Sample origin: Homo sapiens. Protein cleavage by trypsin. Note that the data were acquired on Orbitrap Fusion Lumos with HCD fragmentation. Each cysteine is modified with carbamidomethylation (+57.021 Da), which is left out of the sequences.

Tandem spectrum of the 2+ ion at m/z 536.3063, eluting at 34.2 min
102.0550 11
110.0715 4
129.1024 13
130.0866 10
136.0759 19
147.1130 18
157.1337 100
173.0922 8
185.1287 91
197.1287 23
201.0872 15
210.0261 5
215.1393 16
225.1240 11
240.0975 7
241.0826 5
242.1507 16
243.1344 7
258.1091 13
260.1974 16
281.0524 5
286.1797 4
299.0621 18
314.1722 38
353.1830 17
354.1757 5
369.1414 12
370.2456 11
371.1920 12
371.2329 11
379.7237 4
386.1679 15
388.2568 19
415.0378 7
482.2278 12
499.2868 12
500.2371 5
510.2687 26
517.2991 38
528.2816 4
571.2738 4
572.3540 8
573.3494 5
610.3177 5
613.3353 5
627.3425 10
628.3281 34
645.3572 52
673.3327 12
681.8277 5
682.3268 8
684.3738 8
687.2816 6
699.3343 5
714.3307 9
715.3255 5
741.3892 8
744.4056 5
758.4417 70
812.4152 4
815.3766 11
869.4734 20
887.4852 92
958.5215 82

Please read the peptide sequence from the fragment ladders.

Precursor record: m/z 536.3063 | charge 2+ | neutral mass 1070.598 Da.

y series, reading in from the C-terminus, initial value water plus a proton (19.018):
y1 147.1130: +128.0952 = K
y2 260.1974: +113.0844 = L/I
y3 388.2568: +128.0594 = Q
y4 517.2991: +129.0423 = E
y5 645.3572: +128.0581 = Q
y6 758.4417: +113.0845 = L/I
y7 887.4852: +129.0435 = E
y8 958.5215: +71.0363 = A
MH+ - last y ion: 113.08 = L/I

b ions in order from the N-terminus, measured from a proton (1.007):
b2 185.1287: +184.1214 = possibly A + L/I (order not shown)
b3 314.1722: +129.0435 = E
b ion 812.4152: +498.2430 = a stretch of undetermined residues
From the end of the b ladder to the whole peptide (MH+, less water): 241.18 = possibly K + L/I (order not shown)

The spectrum matches LAELQEQLK, whose calculated mass is 1070.597 Da. Telling L from I takes more than these masses.

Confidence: very high, 99%
Ions assigned: y1 +K 147.1130, y2 +L 260.1974, y3 +Q 388.2568, y4 +E 517.2991, y5 +Q 645.3572, y6 +L 758.4417, y6^2 379.7237, y7 +E 887.4852, y8 +A 958.5215, b2 +LA 185.1287, b3 +E 314.1722, b7 812.4152, y1-H2O 129.1024, y1-NH3 130.0866, y3-H2O 370.2456, y3-NH3 371.2329, y4-H2O 499.2868, y5-H2O 627.3425, y5-NH3 628.3281, y7-H2O 869.4734, a2 157.1337, a3 286.1797, int. AE-CO 173.0922, int. AE 201.0872, int. EL-CO 215.1393, int. EL-H2O 225.1240, int. QE-H2O 240.0975, int. LQ 242.1507, int. EL 243.1344, int. QE 258.1091, int. ELQ-H2O 353.1830, int. ELQ 371.1920, int. QEQ 386.1679, int. ELQE 500.2371, E immonium 102.0550